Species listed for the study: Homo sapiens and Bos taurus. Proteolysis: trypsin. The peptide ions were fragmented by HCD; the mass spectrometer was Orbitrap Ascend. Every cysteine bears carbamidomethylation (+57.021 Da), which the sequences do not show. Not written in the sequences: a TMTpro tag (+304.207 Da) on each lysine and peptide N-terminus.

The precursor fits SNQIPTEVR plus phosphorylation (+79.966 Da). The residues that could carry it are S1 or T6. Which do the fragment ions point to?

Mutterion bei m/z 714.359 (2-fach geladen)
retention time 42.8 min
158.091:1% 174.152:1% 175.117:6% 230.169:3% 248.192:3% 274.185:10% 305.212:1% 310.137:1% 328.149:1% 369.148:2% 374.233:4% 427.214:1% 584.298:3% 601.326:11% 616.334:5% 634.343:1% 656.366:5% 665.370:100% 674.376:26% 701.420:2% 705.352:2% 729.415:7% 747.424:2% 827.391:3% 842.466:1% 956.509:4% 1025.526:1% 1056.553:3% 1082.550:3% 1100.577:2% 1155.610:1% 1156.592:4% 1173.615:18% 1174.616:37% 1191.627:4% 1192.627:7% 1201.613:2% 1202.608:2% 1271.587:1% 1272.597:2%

The answer is S1, corresponding to S[Phospho]NQIPTEVR. The modification must be on S1, not on T6, to fit y5 at 601.326, b4 at 827.391 and y8 at 956.509.

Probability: 0.99
Ion assignments:
  158.091 y1-NH3
  175.117 y1
  274.185 y2
  305.212 tag ion
  310.137 PTE-H2O internal
  328.149 PTE internal
  427.214 PTEV internal
  584.298 y5-NH3
  601.326 y5
  616.334 b3-H3PO4
  665.370 precursor-H3PO4^2
  705.352 precursor-H2O^2
  729.415 b4-H3PO4
  827.391 b4
  842.466 y7
  956.509 y8
  1056.553 b7-H3PO4